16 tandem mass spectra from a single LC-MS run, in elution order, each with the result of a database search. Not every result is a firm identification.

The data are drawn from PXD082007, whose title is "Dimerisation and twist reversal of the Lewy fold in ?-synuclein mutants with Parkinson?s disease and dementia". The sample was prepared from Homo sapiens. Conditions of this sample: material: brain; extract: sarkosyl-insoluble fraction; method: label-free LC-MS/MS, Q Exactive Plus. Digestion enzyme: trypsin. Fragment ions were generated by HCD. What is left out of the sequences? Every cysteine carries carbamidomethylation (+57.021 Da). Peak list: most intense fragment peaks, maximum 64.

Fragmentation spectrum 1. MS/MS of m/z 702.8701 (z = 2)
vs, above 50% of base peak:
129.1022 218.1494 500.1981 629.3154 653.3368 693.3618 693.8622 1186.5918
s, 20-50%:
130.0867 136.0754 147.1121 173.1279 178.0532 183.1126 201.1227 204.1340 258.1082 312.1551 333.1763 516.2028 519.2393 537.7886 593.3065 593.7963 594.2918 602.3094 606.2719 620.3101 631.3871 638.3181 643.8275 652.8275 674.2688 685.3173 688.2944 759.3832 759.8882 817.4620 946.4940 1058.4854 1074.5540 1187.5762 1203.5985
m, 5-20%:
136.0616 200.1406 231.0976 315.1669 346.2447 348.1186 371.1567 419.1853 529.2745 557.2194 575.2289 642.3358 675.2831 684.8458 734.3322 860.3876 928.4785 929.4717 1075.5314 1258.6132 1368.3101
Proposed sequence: VTEQEWREKAK isolated at M+1, almost certain, 99%
Annotation: y1 (147.1121); y2 (218.1494); y3 (346.2447); y5 (631.3871); y6 (817.4620); y7 (946.4940); y8 (1074.5540); y8(2+) (537.7886); y9 (1203.5985); y9(2+) (602.3094); y10(2+) (652.8275); b2 (201.1227); b8 (1058.4854); b9 (1186.5918); b9(2+) (593.7963); b10(2+) (629.3154); y1-H2O (129.1022); y1-NH3 (130.0867); y2-H2O (200.1406); y7-NH3 (929.4717); y8-NH3(2+) (529.2745); y9-H2O(2+) (593.3065); y10-H2O(2+) (643.8275); b2-H2O (183.1126); b3-H2O (312.1551); b10-H2O(2+) (620.3101); a2 (173.1279); prec-H2O(2+) (693.3618); prec-NH3(2+) (693.8622); internal-TE (231.0976); internal-EQ (258.1082)

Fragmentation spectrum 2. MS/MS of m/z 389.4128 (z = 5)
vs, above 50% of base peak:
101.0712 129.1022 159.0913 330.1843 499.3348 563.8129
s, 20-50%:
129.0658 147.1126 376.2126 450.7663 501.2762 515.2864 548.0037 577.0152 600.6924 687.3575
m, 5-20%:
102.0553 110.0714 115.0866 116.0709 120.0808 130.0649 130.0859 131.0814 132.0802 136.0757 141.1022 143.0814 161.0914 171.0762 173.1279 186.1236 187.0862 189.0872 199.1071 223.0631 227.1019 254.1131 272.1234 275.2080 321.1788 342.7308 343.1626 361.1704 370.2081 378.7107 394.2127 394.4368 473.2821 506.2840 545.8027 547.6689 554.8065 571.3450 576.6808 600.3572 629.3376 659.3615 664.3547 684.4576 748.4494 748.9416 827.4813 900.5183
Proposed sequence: GAGSRLSWPESEGKPRVK isolated at M+2, highly likely, 90%
Annotation: y1 (147.1126); y4 (499.3348); y6 (684.4576); y6(2+) (342.7308); y8 (900.5183); y8(2+) (450.7663); y9(2+) (515.2864); y10(2+) (563.8129); y10(3+) (376.2126); b2 (129.0658); b7 (629.3376); y1-H2O (129.1022); y1-NH3 (130.0859); y9-H2O(2+) (506.2840); y10-H2O(2+) (554.8065); a2 (101.0712); imm. E (102.0553); imm. W (159.0913)

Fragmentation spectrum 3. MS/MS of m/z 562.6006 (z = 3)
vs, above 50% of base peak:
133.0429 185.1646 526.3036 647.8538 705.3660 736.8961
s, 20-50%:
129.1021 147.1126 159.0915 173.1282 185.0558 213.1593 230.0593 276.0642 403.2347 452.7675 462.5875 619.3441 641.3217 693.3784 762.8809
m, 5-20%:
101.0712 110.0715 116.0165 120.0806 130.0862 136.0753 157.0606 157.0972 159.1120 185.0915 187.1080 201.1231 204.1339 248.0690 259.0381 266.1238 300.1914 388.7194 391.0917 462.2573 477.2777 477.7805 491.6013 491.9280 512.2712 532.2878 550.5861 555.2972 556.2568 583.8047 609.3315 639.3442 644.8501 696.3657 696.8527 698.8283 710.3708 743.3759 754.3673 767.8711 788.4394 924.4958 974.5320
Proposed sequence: CDDGWFVGTSRRTK isolated at M+1, almost certain, 99%
Annotation: y1 (147.1126); y7(2+) (403.2347); y8(2+) (452.7675); y9(2+) (526.3036); y10(2+) (619.3441); y11(2+) (647.8538); y12(2+) (705.3660); y13(2+) (762.8809); b2 (276.0642); b3 (391.0917); y1-H2O (129.1021); y1-NH3 (130.0862); y7-NH3 (788.4394); y11-NH3(2+) (639.3442); y12-H2O(2+) (696.3657); y12-NH3(2+) (696.8527); y13-NH3(2+) (754.3673); a1 (133.0429); a2 (248.0690); prec-H2O(3+) (556.2568); internal-VG (157.0972); imm. F (120.0806); imm. W (159.0915)

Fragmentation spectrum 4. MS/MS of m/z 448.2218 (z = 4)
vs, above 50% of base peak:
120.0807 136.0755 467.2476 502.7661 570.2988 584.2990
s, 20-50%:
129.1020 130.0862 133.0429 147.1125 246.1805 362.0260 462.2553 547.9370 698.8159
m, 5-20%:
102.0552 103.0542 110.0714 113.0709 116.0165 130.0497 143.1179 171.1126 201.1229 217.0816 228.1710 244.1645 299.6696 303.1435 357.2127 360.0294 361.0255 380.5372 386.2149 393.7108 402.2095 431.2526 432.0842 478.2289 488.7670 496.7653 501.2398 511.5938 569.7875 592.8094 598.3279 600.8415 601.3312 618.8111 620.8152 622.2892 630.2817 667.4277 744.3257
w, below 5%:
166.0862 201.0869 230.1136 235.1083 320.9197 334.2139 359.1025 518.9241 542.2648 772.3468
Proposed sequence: FSRSALRDAYCSEVK isolated at M+1, almost certain, 99%
Annotation: y1 (147.1125); y2 (246.1805); y4 (462.2553); y5 (622.2892); y13(3+) (518.9241); y14(3+) (547.9370); b2 (235.1083); b8(2+) (467.2476); b9(2+) (502.7661); b10(2+) (584.2990); b13(2+) (772.3468); y1-H2O (129.1020); y1-NH3 (130.0862); y2-H2O (228.1710); y3-H2O (357.2127); b12-H2O(2+) (698.8159); internal-SE (217.0816); internal-SRSA (402.2095); imm. E (102.0552); imm. F (120.0807); imm. C(cam) (133.0429); imm. Y (136.0755)

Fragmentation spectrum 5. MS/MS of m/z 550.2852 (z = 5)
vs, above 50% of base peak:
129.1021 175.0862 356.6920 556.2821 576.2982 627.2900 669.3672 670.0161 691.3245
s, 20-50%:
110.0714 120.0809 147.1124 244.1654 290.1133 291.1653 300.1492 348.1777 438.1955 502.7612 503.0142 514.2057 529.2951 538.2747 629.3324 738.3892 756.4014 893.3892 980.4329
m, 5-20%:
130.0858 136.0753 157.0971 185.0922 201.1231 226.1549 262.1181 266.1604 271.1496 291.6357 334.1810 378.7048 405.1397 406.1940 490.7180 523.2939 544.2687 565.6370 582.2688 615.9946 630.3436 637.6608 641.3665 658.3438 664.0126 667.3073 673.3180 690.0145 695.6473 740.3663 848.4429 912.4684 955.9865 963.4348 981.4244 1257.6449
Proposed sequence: FNHN(deam)LLPSETAHKPDLSSKTPTSPK, more likely than not, 80%; or FN(deam)HNLLPSETAHKPDLSSKTPTSPK, less likely, 15%
Annotation for the leading candidate: y1 (147.1124); y2 (244.1654); y5 (529.2951); y6 (630.3436); y10(2+) (523.2939); y12 (1257.6449); y12(2+) (629.3324); y16(3+) (565.6370); y17(2+) (912.4684); y18(2+) (955.9865); y18(3+) (637.6608); y19(3+) (670.0161); b2 (262.1181); b4 (514.2057); b5 (627.2900); b6 (740.3663); y1-H2O (129.1021); y1-NH3 (130.0858); y2-H2O (226.1549); y3-H2O(2+) (157.0971); b12-NH3(2+) (673.3180); imm. H (110.0714); imm. F (120.0809)

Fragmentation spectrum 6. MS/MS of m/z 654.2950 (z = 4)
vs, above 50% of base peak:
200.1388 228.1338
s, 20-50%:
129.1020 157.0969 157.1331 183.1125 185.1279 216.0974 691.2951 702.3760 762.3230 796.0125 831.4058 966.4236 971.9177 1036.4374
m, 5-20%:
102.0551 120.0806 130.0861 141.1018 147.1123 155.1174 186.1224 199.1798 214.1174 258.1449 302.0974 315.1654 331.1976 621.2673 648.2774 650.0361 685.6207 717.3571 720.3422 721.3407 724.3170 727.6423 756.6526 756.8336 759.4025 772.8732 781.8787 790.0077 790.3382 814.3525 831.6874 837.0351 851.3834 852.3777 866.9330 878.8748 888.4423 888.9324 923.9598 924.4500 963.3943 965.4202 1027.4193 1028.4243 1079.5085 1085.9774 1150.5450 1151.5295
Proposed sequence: NLTNVEWEDRSGGNFCRSCPSK isolated at M+1, highly likely, 90%
Annotation: y1 (147.1123); y3 (331.1976); y13(2+) (756.8336); y14(2+) (814.3525); y15(2+) (878.8748); y16(2+) (971.9177); y16(3+) (648.2774); y17(2+) (1036.4374); y17(3+) (691.2951); y18(2+) (1085.9774); y18(3+) (724.3170); y19(3+) (762.3230); y20(3+) (796.0125); b2 (228.1338); y1-H2O (129.1020); y1-NH3 (130.0861); y3-H2O(2+) (157.0969); y16-NH3(2+) (963.3943); y17-H2O(2+) (1027.4193); b15-H2O(2+) (851.3834); a2 (200.1388); internal-NV-CO (186.1224); internal-NV (214.1174); internal-TN (216.0974); internal-TNV (315.1654); imm. E (102.0551); imm. F (120.0806)

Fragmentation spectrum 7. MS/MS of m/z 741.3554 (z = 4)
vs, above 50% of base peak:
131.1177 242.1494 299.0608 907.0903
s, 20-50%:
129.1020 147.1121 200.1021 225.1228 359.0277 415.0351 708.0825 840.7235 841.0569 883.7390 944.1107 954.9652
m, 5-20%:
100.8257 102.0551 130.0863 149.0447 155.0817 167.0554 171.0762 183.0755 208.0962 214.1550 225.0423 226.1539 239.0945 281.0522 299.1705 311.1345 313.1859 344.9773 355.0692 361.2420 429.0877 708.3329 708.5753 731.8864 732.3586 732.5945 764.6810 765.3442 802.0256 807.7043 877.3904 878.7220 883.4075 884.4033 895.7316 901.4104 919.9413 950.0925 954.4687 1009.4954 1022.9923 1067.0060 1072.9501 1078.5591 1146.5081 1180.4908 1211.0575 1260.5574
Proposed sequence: LQAQVECSHSSQQRQDSLSSEVDTLK isolated at M+2, highly likely, 90%
Annotation: y1 (147.1121); y3 (361.2420); y10 (1078.5591); y17(2+) (954.4687); y18(2+) (1022.9923); y20(2+) (1146.5081); y20(3+) (764.6810); y21(2+) (1211.0575); y21(3+) (807.7043); y22(3+) (840.7235); y23(3+) (883.4075); y24(3+) (907.0903); b2 (242.1494); b3 (313.1859); b15(2+) (884.4033); y1-H2O (129.1020); y1-NH3 (130.0863); b2-NH3 (225.1228); a2 (214.1550); internal-AQV (299.1705); imm. E (102.0551); y22(3+) isotope (841.0569); y23(3+) isotope (883.7390); y17(2+) isotope (954.9652)

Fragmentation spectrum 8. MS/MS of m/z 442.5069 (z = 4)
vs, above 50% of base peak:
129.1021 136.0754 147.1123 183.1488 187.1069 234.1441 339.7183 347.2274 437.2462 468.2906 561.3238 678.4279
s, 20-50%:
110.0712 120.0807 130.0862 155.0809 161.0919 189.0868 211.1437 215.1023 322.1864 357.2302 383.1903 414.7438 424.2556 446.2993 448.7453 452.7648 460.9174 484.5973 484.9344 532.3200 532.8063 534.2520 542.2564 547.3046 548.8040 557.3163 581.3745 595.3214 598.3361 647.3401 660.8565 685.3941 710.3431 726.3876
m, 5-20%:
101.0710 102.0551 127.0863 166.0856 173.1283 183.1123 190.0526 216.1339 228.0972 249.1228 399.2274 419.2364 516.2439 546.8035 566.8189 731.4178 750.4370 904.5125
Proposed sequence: TSGPEKKPIPGIDVLSK isolated at M+1, almost certain, 99%
Annotation: y1 (147.1123); y2 (234.1441); y3 (347.2274); y4 (446.2993); y5 (561.3238); y7 (731.4178); y8(2+) (414.7438); b2 (189.0868); b11(2+) (546.8035); b13(2+) (660.8565); y1-H2O (129.1021); y1-NH3 (130.0862); y2-H2O (216.1339); b3-H2O (228.0972); a2 (161.0919); internal-PGID (383.1903); imm. E (102.0551); b11(2+) isotope (547.3046)

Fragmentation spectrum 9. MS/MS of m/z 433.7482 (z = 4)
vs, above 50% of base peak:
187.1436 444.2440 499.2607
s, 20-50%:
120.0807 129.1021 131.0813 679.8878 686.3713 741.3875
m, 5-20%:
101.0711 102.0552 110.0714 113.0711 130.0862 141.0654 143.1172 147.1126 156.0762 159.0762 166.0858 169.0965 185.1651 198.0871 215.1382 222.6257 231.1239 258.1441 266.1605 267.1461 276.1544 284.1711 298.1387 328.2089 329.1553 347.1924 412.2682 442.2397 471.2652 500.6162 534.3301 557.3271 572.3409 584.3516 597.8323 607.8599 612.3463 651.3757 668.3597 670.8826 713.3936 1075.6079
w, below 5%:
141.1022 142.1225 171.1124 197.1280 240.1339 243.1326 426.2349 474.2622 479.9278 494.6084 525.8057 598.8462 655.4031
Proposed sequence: TLGTGSFGRVMLVKHK isolated at M+1, almost certain, 99%
Annotation: y1 (147.1126); y2 (284.1711); y3 (412.2682); y9(2+) (534.3301); y10(2+) (607.8599); y11(2+) (651.3757); y12(2+) (679.8878); b2 (215.1382); y1-H2O (129.1021); y1-NH3 (130.0862); y2-H2O (266.1605); y2-NH3 (267.1461); y12-H2O(2+) (670.8826); b2-H2O (197.1280); a2 (187.1436); internal-GT-CO (131.0813); internal-GT-H2O (141.0654); internal-LG-CO (143.1172); internal-GT (159.0762); internal-LG (171.1124); imm. H (110.0714); imm. F (120.0807)

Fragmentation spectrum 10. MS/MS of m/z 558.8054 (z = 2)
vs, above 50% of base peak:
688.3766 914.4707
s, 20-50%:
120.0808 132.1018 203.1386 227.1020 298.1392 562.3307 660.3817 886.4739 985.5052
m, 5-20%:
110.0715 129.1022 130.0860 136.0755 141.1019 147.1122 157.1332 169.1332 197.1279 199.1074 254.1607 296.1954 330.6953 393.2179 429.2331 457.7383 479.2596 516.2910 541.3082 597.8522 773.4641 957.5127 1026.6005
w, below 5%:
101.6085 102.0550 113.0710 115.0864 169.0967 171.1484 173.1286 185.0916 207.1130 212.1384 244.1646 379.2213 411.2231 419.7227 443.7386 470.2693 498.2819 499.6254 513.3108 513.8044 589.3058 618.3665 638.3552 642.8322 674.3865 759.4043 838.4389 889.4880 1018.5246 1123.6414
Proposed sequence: VVRDAFPEAI, almost certain, 99%
Annotation: y1 (132.1018); y2 (203.1386); y4 (429.2331); b4 (470.2693); b5 (541.3082); b6 (688.3766); b7(2+) (393.2179); b8 (914.4707); b8(2+) (457.7383); b9 (985.5052); y4-H2O (411.2231); a2 (171.1484); a5 (513.3108); a6 (660.3817); a8 (886.4739); a9 (957.5127); internal-PE-CO (199.1074); internal-PE (227.1020); internal-PEA (298.1392); imm. E (102.0550); imm. F (120.0808)

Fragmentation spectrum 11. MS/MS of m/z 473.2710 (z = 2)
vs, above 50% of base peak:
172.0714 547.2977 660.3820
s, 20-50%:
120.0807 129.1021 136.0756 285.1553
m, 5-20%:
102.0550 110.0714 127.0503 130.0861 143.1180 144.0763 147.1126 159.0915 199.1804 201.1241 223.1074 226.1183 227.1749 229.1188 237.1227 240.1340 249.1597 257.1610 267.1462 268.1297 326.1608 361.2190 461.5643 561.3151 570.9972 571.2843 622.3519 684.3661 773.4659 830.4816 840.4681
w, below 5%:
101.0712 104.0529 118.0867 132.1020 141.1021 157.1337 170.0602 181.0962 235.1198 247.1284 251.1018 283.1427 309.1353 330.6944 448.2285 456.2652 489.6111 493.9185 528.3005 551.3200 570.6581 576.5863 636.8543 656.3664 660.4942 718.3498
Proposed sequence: NGLIWRSV isolated at M+1, almost certain, 99%
Annotation: y1 (118.0867); y3 (361.2190); y4 (547.2977); y5 (660.3820); y5(2+) (330.6944); y6 (773.4659); y7 (830.4816); b2 (172.0714); b3 (285.1553); b3-H2O (267.1462); b3-NH3 (268.1297); a2 (144.0763); a3 (257.1610); internal-LI-CO (199.1804); internal-LI (227.1749); imm. W (159.0915)

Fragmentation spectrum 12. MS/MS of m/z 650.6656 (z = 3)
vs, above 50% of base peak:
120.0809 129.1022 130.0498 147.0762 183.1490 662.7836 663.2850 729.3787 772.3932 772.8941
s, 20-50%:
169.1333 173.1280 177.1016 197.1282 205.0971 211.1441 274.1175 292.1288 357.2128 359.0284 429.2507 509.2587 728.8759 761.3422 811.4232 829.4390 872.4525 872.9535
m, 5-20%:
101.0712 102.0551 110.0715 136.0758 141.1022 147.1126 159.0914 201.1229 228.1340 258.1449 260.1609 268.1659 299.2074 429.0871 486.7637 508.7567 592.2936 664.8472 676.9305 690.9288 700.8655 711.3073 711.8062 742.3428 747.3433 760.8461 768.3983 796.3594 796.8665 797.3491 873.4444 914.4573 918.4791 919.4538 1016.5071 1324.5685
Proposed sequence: ETLSMEKIPPMVTTDQK isolated at M+2, highly likely, 85%; or none of these, less likely, 15%
Annotation: y1 (147.1126); y5 (592.2936); y8 (919.4538); y9 (1016.5071); y9(2+) (508.7567); b13(2+) (729.3787); y1-H2O (129.1022); y2-NH3 (258.1449); b8-H2O (914.4573); a1 (102.0551); imm. Q (101.0712); y9(2+) isotope (509.2587)

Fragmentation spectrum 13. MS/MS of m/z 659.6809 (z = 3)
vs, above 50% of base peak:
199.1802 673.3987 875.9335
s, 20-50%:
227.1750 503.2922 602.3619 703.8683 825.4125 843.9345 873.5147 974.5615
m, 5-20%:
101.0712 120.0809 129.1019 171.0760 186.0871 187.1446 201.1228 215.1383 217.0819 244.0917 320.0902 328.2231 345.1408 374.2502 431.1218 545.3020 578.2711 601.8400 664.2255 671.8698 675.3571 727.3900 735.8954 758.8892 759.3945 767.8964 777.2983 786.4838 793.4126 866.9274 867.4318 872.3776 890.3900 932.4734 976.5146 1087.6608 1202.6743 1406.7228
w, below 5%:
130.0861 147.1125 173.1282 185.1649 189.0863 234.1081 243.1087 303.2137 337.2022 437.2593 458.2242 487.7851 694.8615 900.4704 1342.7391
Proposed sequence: ILTDQGM(ox)DLTSLAVEARK, almost certain, 99%
Annotation: y1 (147.1125); y2 (303.2137); y3 (374.2502); y4 (503.2922); y5 (602.3619); y6 (673.3987); y6(2+) (337.2022); y7 (786.4838); y8 (873.5147); y8(2+) (437.2593); y9 (974.5615); y9(2+) (487.7851); y11 (1202.6743); y11(2+) (601.8400); y12(2+) (675.3571); y13 (1406.7228); y13(2+) (703.8683); y14(2+) (767.8964); y15(2+) (825.4125); y16(2+) (875.9335); y17(2+) (932.4734); b2 (227.1750); b3 (328.2231); b8 (890.3900); y1-H2O (129.1019); y1-NH3 (130.0861); y13-CH4SO (1342.7391); y13-CH4SO(2+) (671.8698); y13-H2O(2+) (694.8615); y14-CH4SO(2+) (735.8954); y14-H2O(2+) (758.8892); y15-CH4SO(2+) (793.4126); y16-CH4SO(2+) (843.9345); y16-H2O(2+) (866.9274); b8-H2O (872.3776); a2 (199.1802); internal-TS-H2O (171.0760); internal-SL-CO (173.1282); internal-QG (186.0871); internal-LT-CO (187.1446); internal-TS (189.0863); internal-SL (201.1228); internal-LT (215.1383); internal-TD (217.0819); internal-DQ (244.0917); internal-GM(ox)D (320.0902); internal-TDQ (345.1408); internal-LTDQ (458.2242); imm. Q (101.0712); y16-H2O(2+) isotope (867.4318)

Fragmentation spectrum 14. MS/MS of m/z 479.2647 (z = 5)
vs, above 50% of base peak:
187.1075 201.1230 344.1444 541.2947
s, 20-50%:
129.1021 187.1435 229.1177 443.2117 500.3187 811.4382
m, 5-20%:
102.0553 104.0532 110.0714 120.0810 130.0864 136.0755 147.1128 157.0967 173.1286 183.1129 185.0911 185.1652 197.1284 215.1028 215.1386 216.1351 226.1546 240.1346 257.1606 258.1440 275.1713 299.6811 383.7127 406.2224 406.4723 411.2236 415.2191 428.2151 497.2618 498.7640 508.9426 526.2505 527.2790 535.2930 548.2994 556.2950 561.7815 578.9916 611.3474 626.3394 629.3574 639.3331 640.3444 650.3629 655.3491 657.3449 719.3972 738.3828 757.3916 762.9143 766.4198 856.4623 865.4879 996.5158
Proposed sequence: DLDVITIPSKDVVMVHEPKQK isolated at M+1, almost certain, 99%
Annotation: y1 (147.1128); y2 (275.1713); y4 (500.3187); y5 (629.3574); y6 (766.4198); y6(2+) (383.7127); y7 (865.4879); y8 (996.5158); y8(2+) (498.7640); y9(2+) (548.2994); y11(2+) (655.3491); y12(2+) (719.3972); y13(2+) (762.9143); y13(3+) (508.9426); y14(2+) (811.4382); y14(3+) (541.2947); y15(3+) (578.9916); y17(3+) (650.3629); b2 (229.1177); b3 (344.1444); b4 (443.2117); b5 (556.2950); b6 (657.3449); y1-H2O (129.1021); y1-NH3 (130.0864); y2-H2O (257.1606); y2-NH3 (258.1440); y5-H2O (611.3474); b6-H2O (639.3331); b12-NH3(2+) (640.3444); a2 (201.1230); a4 (415.2191); internal-PS-CO (157.0967); internal-PS (185.0911); internal-DV-CO (187.1075); internal-IT-CO (187.1435); internal-IT-H2O (197.1284); internal-DV (215.1028); internal-IT (215.1386); internal-SK (216.1351); internal-PK (226.1546); internal-PSKD (428.2151); internal-PSKDV (527.2790); imm. E (102.0553); imm. M (104.0532); imm. H (110.0714)

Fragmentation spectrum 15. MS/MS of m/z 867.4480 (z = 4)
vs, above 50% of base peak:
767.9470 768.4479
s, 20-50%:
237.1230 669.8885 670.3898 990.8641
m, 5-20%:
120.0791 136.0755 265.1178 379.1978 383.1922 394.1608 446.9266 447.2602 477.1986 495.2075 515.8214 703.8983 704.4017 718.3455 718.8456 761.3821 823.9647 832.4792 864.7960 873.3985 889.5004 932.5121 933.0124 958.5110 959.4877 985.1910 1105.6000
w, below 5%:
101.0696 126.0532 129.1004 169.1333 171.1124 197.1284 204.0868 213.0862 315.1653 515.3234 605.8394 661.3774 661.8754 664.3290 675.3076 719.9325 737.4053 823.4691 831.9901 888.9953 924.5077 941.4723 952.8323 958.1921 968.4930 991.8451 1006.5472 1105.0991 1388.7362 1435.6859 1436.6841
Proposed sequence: TYETPPPSPGLDPTFSNQPVPPDAVRMVGIRK isolated at M+3, highly likely, 85%; or none of these, less likely, 15%
Annotation: y9(2+) (515.3234); y12(2+) (669.8885); y12(3+) (446.9266); y14(2+) (767.9470); y16(2+) (888.9953); y17(2+) (932.5121); y20(2+) (1105.0991); b2 (265.1178); b3 (394.1608); b4 (495.2075); b8 (873.3985); y1-H2O (129.1004); y12-NH3(2+) (661.3774); y15-NH3(2+) (823.4691); b4-H2O (477.1986); b14-H2O (1435.6859); a2 (237.1230); internal-PPPS (379.1978); internal-PGLD (383.1922); internal-PTFSNQ (675.3076); imm. Q (101.0696); imm. F (120.0791); imm. Y (136.0755); y12(3+) isotope (447.2602); y9(2+) isotope (515.8214); y12-NH3(2+) isotope (661.8754); y12(2+) isotope (670.3898); y14(2+) isotope (768.4479); y15-NH3(2+) isotope (823.9647); y16(2+) isotope (889.5004); y17(2+) isotope (933.0124); y20(2+) isotope (1105.6000); b14-H2O isotope (1436.6841)

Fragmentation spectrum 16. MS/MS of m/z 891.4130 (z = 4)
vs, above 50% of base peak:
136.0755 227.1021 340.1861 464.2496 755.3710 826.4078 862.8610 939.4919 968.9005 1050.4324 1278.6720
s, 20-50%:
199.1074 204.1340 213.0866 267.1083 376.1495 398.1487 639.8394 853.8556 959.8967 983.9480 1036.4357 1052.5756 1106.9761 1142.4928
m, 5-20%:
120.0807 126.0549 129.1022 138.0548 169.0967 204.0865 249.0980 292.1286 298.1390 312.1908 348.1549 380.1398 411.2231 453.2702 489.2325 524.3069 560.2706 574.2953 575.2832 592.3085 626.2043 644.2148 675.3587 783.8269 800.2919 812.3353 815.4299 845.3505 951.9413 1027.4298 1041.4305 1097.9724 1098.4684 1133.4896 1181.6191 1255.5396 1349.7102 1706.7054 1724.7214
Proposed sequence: EHMMDGVTTRTFCGTPDYIAPEIIAYQPYGK isolated at M+1, almost certain, 99%
Annotation: y2 (204.1340); y4 (464.2496); y5 (592.3085); y6 (755.3710); y7 (826.4078); y8 (939.4919); y9 (1052.5756); y10 (1181.6191); y11 (1278.6720); y11(2+) (639.8394); y12 (1349.7102); y12(2+) (675.3587); b2 (267.1083); b3 (398.1487); b5 (644.2148); b13(2+) (783.8269); b14(2+) (812.3353); b15 (1724.7214); b15(2+) (862.8610); b17(2+) (968.9005); b18(2+) (1050.4324); b19(2+) (1106.9761); b20(2+) (1142.4928); b22(2+) (1255.5396); y1-H2O (129.1022); y5-NH3 (575.2832); b2-H2O (249.0980); b3-H2O (380.1398); b5-H2O (626.2043); b15-H2O (1706.7054); b15-H2O(2+) (853.8556); b17-H2O(2+) (959.8967); b18-H2O(2+) (1041.4305); b19-H2O(2+) (1097.9724); b19-NH3(2+) (1098.4684); b20-H2O(2+) (1133.4896); internal-AP (169.0967); internal-TP (199.1074); internal-PD (213.0866); internal-PE (227.1021); internal-YQ (292.1286); internal-APE (298.1390); internal-PEI (340.1861); internal-PDY (376.1495); internal-IAPE (411.2231); internal-PEII (453.2702); internal-PDYI (489.2325); internal-PEIIA (524.3069); internal-PDYIA (560.2706); imm. F (120.0807); imm. Y (136.0755)